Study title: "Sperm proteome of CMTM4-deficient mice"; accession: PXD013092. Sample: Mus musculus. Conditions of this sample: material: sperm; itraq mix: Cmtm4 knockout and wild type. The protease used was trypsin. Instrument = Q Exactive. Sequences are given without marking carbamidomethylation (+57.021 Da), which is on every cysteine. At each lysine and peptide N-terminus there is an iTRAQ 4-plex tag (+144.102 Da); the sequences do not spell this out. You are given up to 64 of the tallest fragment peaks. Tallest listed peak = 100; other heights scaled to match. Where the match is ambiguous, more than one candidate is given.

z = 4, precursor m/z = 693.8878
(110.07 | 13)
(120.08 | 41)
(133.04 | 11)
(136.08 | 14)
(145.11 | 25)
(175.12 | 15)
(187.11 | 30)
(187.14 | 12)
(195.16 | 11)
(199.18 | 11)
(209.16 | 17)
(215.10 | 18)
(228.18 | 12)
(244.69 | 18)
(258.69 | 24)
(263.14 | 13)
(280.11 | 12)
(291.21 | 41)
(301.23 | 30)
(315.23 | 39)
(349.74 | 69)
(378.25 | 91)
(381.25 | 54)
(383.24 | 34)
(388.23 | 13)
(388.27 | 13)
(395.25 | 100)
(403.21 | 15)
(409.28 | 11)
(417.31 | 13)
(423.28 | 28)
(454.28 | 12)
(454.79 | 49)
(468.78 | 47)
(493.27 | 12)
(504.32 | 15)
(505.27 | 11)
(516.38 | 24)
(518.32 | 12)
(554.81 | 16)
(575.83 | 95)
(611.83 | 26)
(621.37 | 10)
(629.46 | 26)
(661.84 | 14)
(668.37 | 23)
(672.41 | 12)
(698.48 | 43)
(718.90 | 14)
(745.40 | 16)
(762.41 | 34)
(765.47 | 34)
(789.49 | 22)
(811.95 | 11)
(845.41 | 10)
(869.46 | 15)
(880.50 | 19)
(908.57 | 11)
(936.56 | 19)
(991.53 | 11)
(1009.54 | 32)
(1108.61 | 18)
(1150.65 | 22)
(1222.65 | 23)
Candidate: KVICFVDVSTLNVEDKDSK
Match probability: 99%
Formula: C111[13C]12H206N28[15N]4O37S
Precursor mass error: -0.2 ppm
Share of listed intensity explained: 67%
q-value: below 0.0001
Species: Mus musculus
Observed mass: 2771.522 Da
Labelled peaks: 291.21 [y1] | 378.25 [y2] | 493.27 [y3] | 765.47 [y4] | 383.24 [y4++] | 880.50 [y5] | 1009.54 [y6] | 505.27 [y6++] | 1108.61 [y7] | 554.81 [y7++] | 1222.65 [y8] | 611.83 [y8++] | 668.37 [y9++] | 718.90 [y10++] | 762.41 [y11++] | 811.95 [y12++] | 869.46 [y13++] | 417.31 [b1] | 209.16 [b1++] | 516.38 [b2] | 258.69 [b2++] | 629.46 [b3] | 315.23 [b3++] | 789.49 [b4] | 395.25 [b4++] | 936.56 [b5] | 468.78 [b5++] | 518.32 [b6++] | 1150.65 [b7] | 575.83 [b7++] | 991.53 [y6-H2O] | 908.57 [a5] | 187.11 [internal VS] | 215.10 [internal VD] | 388.23 [internal DK] | 120.08 [imm(F)] | 133.04 [imm(C(cam))] | 145.11 [whole tag]